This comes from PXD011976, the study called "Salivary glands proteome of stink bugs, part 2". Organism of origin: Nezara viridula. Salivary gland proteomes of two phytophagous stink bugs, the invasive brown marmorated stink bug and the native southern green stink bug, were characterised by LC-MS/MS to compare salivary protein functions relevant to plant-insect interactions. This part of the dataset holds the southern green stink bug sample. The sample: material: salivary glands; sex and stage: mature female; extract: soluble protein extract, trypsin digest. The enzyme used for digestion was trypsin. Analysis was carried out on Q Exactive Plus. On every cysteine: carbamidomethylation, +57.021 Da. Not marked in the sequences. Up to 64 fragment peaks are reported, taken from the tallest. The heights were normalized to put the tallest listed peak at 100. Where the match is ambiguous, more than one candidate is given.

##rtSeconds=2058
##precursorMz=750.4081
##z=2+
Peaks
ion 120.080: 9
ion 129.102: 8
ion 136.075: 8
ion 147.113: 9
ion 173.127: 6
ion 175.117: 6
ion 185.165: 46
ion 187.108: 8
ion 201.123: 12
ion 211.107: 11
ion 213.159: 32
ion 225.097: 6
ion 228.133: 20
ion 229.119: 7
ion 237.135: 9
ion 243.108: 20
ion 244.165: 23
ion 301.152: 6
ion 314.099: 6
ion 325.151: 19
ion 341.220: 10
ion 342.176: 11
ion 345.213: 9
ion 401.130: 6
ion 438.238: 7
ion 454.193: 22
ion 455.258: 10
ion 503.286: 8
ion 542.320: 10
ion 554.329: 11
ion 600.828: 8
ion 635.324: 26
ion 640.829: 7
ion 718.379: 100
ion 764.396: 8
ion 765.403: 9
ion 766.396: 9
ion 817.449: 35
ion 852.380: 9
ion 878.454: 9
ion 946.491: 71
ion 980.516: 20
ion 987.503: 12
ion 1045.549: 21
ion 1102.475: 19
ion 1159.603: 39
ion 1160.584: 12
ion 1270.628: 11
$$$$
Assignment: IVQNVEVPEFTPK
Chance of being right: 99%
Modified residues: none
Calculated monoisotopic mass: 1498.8031 Da
Cleavages seen: 9 of 12
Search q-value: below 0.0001
Species: Nezara viridula
Order taken from the database: I1-V2, P8-F10
Assigned peaks: F immonium (120.08) | y(1)-18 (129.10) | y(1) (147.11) | a(2) (185.17) | internal VE-28 (201.12) | internal VE-18 (211.11) | b(2) (213.16) | internal VQ (228.13) | internal VE (229.12) | internal QN (243.11) | y(2) (244.17) | b(3) (341.22) | internal VQN (342.18) | y(3) (345.21) | b(4)-17 (438.24) | b(4) (455.26) | b(5) (554.33) | y(11)-18^2 (635.32) | y(6) (718.38) | b(7)-17 (765.40) | y(7) (817.45) | y(8) (946.49) | y(9) (1045.55) | y(10) (1159.60) | y(11)-17 (1270.63)